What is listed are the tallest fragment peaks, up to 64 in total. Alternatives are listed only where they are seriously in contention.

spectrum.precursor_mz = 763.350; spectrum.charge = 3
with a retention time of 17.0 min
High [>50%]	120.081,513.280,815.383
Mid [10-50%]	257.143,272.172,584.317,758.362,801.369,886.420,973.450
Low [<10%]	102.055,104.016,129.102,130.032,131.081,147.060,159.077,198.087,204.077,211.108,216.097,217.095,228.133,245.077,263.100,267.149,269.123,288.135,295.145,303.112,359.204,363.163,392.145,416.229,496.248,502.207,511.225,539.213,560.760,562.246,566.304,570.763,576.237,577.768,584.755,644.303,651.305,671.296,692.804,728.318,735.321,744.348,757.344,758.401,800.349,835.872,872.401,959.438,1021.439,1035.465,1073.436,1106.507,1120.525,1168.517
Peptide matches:
1. INNC[Carbamidomethyl]KFDEFFSAGC[Propionamide]APGSPR (75%)
2. something unlisted (25%)
Precursor neutral mass: 2287.028 Da
Labelled peaks: 272.17 = y2 +PR, 359.20 = y3 +S, 416.23 = y4 +G, 513.28 = y5 +P, 257.14 = y5(2+), 584.32 = y6 +A, 758.36 = y7 +C[Propionamide], 815.38 = y8 +G, 886.42 = y9 +A, 973.45 = y10 +S, 1120.53 = y11 +F, 560.76 = y11(2+), 228.13 = b2 +IN, 502.21 = b4 +NC[Carbamidomethyl], 1021.44 = b8, 511.23 = b8(2+), 1168.52 = b9 +F, 584.76 = b9(2+), 496.25 = y5-17, 566.30 = y6-18, 211.11 = b2-17, 576.24 = b9-17(2+), 692.80 = b11-18(2+), 728.32 = b12-18(2+), 757.34 = parent-18(3+), 131.08 = internal-SA-28, 159.08 = internal-SA, 198.09 = internal-SAG-18, 216.10 = internal-SAG, 245.08 = internal-DE, 263.10 = internal-FD, 267.15 = internal-FF-28, 295.15 = internal-FF, 303.11 = internal-AGC[Propionamide], 392.15 = internal-FDE, 539.21 = internal-FDEF, 102.06 = E immonium, 120.08 = F immonium

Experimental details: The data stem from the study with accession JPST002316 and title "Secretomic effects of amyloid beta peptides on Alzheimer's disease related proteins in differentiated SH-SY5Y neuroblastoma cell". The sample originates from Homo sapiens. Conditions of this sample: strain: SH-SY5Y; material: culture medium (secretome); differentiation: retinoic acid and BDNF; dose: 100 µg/mL; medium: DMEM with 10% FBS; method: nanoLC ZenoTOF 7600 DDA. The protease used was trypsin. Tandem mass spectra were obtained by HCD.